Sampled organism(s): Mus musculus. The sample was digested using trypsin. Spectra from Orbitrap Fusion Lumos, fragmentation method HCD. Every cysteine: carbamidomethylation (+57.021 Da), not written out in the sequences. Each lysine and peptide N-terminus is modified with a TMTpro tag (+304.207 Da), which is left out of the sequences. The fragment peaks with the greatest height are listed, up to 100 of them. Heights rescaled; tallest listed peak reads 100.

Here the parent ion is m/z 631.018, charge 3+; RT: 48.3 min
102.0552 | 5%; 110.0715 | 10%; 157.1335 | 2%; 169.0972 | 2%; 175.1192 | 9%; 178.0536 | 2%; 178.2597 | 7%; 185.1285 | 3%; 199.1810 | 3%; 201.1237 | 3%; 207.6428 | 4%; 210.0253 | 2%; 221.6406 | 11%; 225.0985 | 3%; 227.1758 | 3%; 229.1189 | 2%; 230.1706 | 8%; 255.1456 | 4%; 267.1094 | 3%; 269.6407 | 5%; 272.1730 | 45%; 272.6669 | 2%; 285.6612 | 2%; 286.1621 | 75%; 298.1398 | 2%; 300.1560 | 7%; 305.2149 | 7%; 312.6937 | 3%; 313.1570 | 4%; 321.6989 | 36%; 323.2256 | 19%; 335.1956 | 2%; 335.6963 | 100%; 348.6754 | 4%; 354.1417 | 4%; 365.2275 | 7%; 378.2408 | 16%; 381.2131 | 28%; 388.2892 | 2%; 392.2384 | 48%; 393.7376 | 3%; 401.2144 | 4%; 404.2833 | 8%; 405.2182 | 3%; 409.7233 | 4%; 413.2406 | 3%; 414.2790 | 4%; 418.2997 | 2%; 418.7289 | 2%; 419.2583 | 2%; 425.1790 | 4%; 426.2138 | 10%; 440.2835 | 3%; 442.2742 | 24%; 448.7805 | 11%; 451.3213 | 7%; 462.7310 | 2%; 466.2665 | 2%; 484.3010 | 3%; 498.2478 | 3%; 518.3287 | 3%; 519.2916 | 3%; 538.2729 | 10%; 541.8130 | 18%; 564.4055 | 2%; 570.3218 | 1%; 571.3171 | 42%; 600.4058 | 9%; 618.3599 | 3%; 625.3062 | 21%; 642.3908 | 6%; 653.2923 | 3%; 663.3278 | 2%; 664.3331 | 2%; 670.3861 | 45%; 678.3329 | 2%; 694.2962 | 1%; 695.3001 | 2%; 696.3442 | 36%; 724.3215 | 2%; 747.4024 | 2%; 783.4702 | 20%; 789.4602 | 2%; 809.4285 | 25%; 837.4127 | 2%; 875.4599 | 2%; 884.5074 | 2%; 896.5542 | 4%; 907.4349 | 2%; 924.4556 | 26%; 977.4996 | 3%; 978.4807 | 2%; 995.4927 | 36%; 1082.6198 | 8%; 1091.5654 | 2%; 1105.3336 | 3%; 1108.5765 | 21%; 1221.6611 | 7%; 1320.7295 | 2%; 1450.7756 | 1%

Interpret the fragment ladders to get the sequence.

Precursor m/z = 631.018, charge = 3+, neutral mass = 1890.032 Da.

y series | from C-terminus | start H2O + H+ (19.018):
y1 175.1192: +156.1014 = R
y2 272.1730: +97.0538 = P
y3 401.2144: +129.0414 = E
y4 538.2729: +137.0585 = H
y5 625.3062: +87.0333 = S
y6 696.3442: +71.0380 = A
y7 809.4285: +113.0843 = L/I
y8 924.4556: +115.0271 = D
y9 995.4927: +71.0371 = A
y10 1108.5765: +113.0838 = L/I
y11 1221.6611: +113.0846 = L/I
y12 1320.7295: +99.0684 = V
What remains between the final y ion and the whole peptide (MH+)? 570.31 = a gap that could be E + H, after taking off the terminal +304.21

The b ions, taken from the N-terminus, build up from a proton (1.007):
b1 442.2742: +441.2669 = H with the terminal +304.21
b2 571.3171: +129.0429 = E
b3 670.3861: +99.0690 = V
b4 783.4702: +113.0841 = L/I
b5 896.5542: +113.0840 = L/I
b? 1082.6198: +186.0656 = a gap that could be W, or A + D, or E + G

Matched to HEVILADIASHEPR, 1890.028 Da calc. The steps do not tell L from I, so the letters chosen there are not shown by the ladders.

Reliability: 99%
What each peak is: 102.0552 [Imm-E] | 110.0715 [Imm-H] | 157.1335 [internal-LA-CO] | 175.1192 [y1] | 185.1285 [internal-LA] | 199.1810 [internal-IL-CO] | 201.1237 [internal-EV-CO] | 221.6406 [b1++] | 225.0985 [internal-SH] | 227.1758 [internal-IL] | 229.1189 [internal-EV] | 255.1456 [y2-NH3] | 267.1094 [internal-HE] | 269.6407 [y4++] | 272.1730 [y2] | 286.1621 [b2++] | 300.1560 [internal-LAD] | 305.2149 [intact tag] | 313.1570 [y5++] | 335.6963 [b3++] | 348.6754 [y6++] | 354.1417 [internal-SHE] | 392.2384 [b4++] | 401.2144 [y3] | 405.2182 [y7++] | 413.2406 [internal-ILAD] | 414.2790 [a1] | 425.1790 [internal-ASHE] | 442.2742 [b1] | 448.7805 [b5++] | 462.7310 [y8++] | 484.3010 [b6++] | 498.2478 [y9++] | 538.2729 [y4] | 541.8130 [b7++] | 571.3171 [b2] | 625.3062 [y5] | 642.3908 [a3] | 670.3861 [b3] | 678.3329 [y6-H2O] | 696.3442 [y6] | 783.4702 [b4] | 809.4285 [y7] | 896.5542 [b5] | 907.4349 [y8-NH3] | 924.4556 [y8] | 995.4927 [y9] | 1082.6198 [b7] | 1108.5765 [y10] | 1221.6611 [y11] | 1320.7295 [y12]